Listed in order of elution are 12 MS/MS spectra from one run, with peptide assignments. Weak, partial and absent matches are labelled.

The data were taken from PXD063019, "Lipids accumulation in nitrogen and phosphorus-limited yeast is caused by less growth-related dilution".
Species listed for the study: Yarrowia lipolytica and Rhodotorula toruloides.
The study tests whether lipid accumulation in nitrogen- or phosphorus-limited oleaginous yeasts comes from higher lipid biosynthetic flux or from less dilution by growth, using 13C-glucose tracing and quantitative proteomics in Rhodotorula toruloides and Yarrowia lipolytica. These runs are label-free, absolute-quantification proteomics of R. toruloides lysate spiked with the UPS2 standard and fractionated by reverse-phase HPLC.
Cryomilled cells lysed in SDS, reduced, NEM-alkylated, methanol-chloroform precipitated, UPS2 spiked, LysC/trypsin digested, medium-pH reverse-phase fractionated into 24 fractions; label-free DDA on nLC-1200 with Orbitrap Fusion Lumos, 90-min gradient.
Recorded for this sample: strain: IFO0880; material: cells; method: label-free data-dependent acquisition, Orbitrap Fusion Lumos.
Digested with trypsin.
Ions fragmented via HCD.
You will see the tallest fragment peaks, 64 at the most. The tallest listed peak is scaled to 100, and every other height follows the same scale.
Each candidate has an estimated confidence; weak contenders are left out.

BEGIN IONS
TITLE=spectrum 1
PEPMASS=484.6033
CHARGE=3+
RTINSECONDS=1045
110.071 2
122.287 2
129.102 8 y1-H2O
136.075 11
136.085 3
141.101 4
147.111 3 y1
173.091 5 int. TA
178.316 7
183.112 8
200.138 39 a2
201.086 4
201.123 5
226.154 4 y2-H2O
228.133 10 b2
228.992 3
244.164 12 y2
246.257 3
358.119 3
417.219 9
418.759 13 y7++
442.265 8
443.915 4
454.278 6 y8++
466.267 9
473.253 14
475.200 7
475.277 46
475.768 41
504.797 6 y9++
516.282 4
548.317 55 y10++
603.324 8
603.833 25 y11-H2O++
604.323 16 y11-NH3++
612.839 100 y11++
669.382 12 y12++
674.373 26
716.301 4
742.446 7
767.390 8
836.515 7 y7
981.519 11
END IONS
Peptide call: NLESTAPRPNKPK (confident, 99%)
Formula: C62H106N20O20
Precursor mass error: -0.8 ppm
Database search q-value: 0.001

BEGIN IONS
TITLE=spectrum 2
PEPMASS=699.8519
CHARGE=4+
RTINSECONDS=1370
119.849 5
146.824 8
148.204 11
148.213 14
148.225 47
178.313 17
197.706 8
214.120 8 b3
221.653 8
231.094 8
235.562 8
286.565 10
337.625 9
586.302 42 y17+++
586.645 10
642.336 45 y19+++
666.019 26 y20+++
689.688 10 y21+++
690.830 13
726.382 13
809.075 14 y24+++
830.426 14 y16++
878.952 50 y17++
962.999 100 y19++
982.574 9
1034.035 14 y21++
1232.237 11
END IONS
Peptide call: AAASATEQAAPAPAAAESTKPRPSSSQSR (probable, 90%)
Formula: C114H190N38O44
Precursor mass error: -0.5 ppm
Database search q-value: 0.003

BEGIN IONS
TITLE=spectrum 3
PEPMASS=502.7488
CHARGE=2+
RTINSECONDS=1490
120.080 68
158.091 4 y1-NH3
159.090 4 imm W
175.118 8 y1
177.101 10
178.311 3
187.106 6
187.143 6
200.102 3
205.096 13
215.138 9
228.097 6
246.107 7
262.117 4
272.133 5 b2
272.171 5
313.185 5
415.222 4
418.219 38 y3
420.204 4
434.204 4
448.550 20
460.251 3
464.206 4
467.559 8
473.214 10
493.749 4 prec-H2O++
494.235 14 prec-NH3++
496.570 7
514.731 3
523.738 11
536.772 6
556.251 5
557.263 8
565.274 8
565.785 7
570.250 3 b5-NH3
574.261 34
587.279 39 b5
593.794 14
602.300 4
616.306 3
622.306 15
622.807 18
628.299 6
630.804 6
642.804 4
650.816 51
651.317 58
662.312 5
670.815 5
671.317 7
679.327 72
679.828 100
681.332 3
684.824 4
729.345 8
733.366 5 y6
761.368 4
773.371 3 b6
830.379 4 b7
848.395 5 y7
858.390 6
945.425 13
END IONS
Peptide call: RDTVDWGR (possible, 50%)
Likely also present: SGTLTTSETAHNMR/3 at m/z 502.57, with b3 246.11, y3 420.20, y4 557.26, y5 628.30, y6 729.35, y7 858.39, y8 945.43

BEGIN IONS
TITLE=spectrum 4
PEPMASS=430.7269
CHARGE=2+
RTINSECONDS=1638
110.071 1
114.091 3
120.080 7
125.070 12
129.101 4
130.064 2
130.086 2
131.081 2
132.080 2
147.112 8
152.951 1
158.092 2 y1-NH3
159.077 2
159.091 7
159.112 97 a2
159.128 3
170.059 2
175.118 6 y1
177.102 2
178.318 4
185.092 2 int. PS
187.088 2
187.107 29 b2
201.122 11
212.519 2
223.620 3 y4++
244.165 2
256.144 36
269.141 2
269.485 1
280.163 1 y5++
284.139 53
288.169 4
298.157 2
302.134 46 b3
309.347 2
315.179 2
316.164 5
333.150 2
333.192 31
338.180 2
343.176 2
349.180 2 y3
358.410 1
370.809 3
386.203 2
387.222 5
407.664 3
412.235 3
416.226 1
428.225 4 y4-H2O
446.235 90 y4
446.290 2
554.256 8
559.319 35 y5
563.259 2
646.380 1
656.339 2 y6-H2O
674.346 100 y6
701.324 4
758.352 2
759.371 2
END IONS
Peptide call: SVDIPSSR (likely, 80%)

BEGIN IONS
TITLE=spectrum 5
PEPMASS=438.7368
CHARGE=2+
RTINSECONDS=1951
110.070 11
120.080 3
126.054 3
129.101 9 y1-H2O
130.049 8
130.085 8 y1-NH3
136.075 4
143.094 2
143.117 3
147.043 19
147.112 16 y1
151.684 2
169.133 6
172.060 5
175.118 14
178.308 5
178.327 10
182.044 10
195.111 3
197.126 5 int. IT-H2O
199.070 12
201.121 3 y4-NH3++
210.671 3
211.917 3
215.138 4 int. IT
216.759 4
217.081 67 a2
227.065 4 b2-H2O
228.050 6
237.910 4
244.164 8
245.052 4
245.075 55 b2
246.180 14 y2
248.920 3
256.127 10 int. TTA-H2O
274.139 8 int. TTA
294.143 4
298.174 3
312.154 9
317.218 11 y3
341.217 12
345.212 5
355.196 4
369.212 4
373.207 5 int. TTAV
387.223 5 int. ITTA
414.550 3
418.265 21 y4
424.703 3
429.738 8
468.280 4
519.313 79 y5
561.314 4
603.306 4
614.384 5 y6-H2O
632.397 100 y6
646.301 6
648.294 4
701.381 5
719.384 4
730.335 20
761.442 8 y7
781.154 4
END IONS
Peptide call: DEITTAVK (confident, 99%)
Formula: C37H65N9O15
Precursor mass error: -1.1 ppm
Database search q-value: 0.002

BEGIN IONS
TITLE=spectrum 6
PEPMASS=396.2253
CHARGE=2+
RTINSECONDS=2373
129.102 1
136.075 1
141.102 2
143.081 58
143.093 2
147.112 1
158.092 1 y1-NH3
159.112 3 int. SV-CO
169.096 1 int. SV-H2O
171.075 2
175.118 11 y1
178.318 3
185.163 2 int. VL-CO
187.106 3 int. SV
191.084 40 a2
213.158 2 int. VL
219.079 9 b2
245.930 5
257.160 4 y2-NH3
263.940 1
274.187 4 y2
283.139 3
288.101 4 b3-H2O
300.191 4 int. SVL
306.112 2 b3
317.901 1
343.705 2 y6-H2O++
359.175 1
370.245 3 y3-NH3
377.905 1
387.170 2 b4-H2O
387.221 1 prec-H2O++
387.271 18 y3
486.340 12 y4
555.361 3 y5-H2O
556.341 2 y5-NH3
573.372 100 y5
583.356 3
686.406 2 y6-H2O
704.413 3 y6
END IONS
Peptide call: SMSVLVR (confident, 99%)
Formula: C33H62N10O10S
Precursor mass error: -1.3 ppm
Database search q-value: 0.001

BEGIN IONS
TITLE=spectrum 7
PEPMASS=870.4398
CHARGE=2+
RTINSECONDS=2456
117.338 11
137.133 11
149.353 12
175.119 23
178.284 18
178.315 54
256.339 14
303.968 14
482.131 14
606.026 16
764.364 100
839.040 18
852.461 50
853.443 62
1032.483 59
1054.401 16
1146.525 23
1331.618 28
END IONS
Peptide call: none found

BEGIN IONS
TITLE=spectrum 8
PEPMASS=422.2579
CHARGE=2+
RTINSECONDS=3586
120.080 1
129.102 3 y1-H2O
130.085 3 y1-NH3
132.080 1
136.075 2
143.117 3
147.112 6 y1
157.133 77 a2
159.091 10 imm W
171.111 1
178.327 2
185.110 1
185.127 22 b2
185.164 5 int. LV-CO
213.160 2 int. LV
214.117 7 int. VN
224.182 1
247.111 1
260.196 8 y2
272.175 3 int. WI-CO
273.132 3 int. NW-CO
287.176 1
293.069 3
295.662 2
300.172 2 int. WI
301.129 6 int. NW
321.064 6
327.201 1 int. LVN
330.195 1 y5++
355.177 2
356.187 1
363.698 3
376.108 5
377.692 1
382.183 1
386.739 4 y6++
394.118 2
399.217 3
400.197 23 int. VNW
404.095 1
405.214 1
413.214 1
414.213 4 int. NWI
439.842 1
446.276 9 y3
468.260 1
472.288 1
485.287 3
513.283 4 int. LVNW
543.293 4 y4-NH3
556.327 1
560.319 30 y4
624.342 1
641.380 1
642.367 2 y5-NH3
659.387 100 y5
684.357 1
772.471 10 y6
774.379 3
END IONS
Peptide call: ALVNWIK (probable, 95%)
Formula: C41H66N10O9
Precursor mass error: -0.2 ppm
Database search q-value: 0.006

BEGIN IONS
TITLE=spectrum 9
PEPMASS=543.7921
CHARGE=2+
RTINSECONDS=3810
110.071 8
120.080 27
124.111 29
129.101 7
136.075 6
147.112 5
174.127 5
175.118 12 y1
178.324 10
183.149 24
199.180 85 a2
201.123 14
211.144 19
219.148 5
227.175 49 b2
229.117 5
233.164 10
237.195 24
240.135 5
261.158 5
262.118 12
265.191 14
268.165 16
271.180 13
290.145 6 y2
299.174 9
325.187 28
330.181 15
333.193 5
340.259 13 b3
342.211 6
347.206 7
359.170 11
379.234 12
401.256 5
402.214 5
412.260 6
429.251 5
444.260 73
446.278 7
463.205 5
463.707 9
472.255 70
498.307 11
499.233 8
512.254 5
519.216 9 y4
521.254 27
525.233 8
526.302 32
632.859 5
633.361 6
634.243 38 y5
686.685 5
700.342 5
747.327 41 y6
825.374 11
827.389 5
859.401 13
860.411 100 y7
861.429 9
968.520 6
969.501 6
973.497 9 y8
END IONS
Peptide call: LILLDNDDR (confident, 98%)
Formula: C46H79N13O17
Precursor mass error: -1.9 ppm
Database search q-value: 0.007

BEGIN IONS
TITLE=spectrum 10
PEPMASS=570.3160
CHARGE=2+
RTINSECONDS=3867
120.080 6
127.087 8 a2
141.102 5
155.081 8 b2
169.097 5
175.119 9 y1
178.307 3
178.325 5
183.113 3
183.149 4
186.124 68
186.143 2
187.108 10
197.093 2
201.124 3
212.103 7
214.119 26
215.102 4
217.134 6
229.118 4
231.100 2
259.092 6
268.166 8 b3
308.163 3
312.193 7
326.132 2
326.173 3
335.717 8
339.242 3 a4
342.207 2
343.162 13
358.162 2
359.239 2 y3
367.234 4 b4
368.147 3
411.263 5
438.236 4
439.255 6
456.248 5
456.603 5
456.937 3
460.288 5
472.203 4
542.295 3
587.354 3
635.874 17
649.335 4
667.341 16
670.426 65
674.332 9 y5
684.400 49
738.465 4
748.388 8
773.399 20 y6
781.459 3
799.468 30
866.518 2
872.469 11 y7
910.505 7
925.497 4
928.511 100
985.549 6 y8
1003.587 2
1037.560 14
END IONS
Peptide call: GPLVVC(nem)SAIR (probable, 85%)
Formula: C50H86N14O14S
Precursor mass error: +0.5 ppm
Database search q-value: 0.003

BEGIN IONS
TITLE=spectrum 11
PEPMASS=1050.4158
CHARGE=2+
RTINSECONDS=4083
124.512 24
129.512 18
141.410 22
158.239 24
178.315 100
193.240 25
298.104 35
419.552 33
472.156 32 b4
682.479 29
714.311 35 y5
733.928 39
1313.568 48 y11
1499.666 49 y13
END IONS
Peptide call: C(nem)GGEEGEEGGGWIMC(nem)HAK (possible, 60%)

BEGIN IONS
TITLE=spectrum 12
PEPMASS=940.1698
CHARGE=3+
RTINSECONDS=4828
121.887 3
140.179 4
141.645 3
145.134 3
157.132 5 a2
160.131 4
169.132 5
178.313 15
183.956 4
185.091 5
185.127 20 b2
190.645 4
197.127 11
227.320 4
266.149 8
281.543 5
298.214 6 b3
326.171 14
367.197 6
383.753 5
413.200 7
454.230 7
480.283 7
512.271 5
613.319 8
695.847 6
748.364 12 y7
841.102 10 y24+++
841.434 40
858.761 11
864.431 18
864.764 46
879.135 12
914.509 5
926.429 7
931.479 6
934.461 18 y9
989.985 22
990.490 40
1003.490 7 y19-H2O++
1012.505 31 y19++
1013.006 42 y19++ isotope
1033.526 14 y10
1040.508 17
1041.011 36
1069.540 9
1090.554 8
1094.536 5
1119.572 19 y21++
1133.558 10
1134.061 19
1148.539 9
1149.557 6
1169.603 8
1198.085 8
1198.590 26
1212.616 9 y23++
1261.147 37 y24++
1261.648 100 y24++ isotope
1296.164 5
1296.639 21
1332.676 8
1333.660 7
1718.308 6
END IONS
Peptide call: LALPSVTLPTALHEENVVSVSSTSPNR (probable, 85%)
Formula: C122H204N34O42
Precursor mass error: +0.1 ppm
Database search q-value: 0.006